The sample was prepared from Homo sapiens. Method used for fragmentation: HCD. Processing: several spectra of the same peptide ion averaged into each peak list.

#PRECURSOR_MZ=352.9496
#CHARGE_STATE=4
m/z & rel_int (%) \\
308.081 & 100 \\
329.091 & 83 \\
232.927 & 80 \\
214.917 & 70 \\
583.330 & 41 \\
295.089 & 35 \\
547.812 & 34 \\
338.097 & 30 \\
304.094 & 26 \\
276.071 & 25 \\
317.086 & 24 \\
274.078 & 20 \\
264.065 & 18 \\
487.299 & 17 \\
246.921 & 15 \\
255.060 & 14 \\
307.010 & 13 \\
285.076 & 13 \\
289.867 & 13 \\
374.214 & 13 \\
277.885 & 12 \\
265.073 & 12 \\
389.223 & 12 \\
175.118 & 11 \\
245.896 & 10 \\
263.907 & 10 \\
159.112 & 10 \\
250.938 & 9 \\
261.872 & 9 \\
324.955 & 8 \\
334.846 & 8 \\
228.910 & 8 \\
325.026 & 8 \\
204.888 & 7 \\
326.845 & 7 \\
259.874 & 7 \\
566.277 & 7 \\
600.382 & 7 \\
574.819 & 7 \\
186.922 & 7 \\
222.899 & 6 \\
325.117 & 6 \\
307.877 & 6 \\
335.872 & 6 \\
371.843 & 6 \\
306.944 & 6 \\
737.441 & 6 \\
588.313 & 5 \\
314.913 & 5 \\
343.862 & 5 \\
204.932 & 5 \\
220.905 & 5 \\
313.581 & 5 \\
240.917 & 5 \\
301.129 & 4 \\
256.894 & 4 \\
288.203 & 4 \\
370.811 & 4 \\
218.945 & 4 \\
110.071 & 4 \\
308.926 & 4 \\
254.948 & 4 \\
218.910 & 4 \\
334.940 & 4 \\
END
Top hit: GSVASNRHLLQAR [99%]
Calculated mass: 1407.7695 Da
Matched intensity: 15%
Bond coverage: 7 of 12
Protein: Dual specificity protein phosphatase 14 (DUSP14, O95147)
Fragment ions:
110.07 immonium H
175.12 y1
374.21 y3
389.22 y10 3+
487.30 y4
547.81 y9 2+
574.82 y10-NH3 2+
583.33 y10 2+
600.38 y5
737.44 y6